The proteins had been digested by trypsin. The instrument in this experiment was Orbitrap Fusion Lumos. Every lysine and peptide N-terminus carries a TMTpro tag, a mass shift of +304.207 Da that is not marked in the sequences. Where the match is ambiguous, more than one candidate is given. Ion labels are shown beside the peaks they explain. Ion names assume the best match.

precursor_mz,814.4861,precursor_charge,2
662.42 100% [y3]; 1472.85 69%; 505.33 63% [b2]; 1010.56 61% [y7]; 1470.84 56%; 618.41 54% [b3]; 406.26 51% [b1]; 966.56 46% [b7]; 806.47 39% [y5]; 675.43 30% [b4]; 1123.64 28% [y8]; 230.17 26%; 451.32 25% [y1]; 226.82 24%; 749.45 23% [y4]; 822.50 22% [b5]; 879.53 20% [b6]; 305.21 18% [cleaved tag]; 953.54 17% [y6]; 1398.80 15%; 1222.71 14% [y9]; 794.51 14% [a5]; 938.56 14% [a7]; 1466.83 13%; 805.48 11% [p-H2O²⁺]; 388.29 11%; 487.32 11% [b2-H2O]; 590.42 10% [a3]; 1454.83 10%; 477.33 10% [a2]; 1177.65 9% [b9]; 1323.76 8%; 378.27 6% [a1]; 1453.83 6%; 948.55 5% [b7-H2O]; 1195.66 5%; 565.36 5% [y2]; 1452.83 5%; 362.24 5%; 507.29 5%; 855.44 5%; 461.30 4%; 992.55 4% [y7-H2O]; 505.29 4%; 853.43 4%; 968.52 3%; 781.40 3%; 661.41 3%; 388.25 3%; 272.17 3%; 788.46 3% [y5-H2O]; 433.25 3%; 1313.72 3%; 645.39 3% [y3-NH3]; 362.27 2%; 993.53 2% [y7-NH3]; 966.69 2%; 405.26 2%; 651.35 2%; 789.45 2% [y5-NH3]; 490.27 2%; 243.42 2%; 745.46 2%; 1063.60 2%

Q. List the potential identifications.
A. TVIGFGSPNK (0.99)